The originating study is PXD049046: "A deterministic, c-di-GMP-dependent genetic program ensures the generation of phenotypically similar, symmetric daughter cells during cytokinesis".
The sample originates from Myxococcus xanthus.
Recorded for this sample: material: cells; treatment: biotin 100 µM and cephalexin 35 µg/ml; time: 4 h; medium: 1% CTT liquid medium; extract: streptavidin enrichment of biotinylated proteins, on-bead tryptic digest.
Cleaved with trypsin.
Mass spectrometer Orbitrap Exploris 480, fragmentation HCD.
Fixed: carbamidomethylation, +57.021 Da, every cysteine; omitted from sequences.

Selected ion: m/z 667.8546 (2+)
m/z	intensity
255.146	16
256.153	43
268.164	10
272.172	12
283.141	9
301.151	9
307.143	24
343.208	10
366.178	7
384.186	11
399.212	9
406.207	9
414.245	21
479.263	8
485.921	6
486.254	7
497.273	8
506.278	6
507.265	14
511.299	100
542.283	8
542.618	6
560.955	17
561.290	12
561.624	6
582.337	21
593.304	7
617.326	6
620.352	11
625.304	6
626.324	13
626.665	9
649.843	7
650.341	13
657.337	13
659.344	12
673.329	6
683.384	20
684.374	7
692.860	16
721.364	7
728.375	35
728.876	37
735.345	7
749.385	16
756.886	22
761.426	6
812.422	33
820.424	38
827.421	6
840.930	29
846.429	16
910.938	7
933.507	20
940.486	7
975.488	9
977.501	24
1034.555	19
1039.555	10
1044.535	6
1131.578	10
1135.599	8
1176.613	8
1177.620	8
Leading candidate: AGATTLAELTVCK
Assignment confidence: firm, 99%
Could also be: nothing close
Modified residues: only the fixed ones
Formula: C56H99N15O20S
Calculated mass: 1333.6912 Da
Precursor error: +2.6 ppm
Matched intensity: 22%
Source protein: UDP-N-acetylglucosamine--N-acetylmuramyl-(pentapeptide) pyrophosphoryl-undecaprenol N-acetylglucosamine transferase (murG, Q1D0T0)
Neutral mass: 1333.695 Da
Residues the ladder does not order: A1-A3, C12-K13
Matched peaks:
255.146	16	none
256.153	43	none
268.164	10	none
272.172	12	none
283.141	9	b4-18
301.151	9	b4
307.143	24	y2
343.208	10	none
366.178	7	none
384.186	11	b5-18
399.212	9	none
406.207	9	y3
414.245	21	none
479.263	8	none
485.921	6	none
486.254	7	none
497.273	8	b6-18
506.278	6	none
507.265	14	y4
511.299	100	none
542.283	8	none
542.618	6	none
560.955	17	none
561.290	12	none
561.624	6	none
582.337	21	none
593.304	7	none
617.326	6	none
620.352	11	y5
625.304	6	none
626.324	13	none
626.665	9	none
649.843	7	none
650.341	13	none
657.337	13	none
659.344	12	precursor-17^2+
673.329	6	none
683.384	20	none
684.374	7	none
692.860	16	none
721.364	7	none
728.375	35	none
728.876	37	none
735.345	7	none
749.385	16	y6
756.886	22	none
761.426	6	none
812.422	33	none
820.424	38	y7
827.421	6	none
840.930	29	none
846.429	16	none
910.938	7	none
933.507	20	y8
940.486	7	none
975.488	9	none
977.501	24	none
1034.555	19	y9
1039.555	10	none
1044.535	6	none
1131.578	10	none
1135.599	8	y10
1176.613	8	none
1177.620	8	none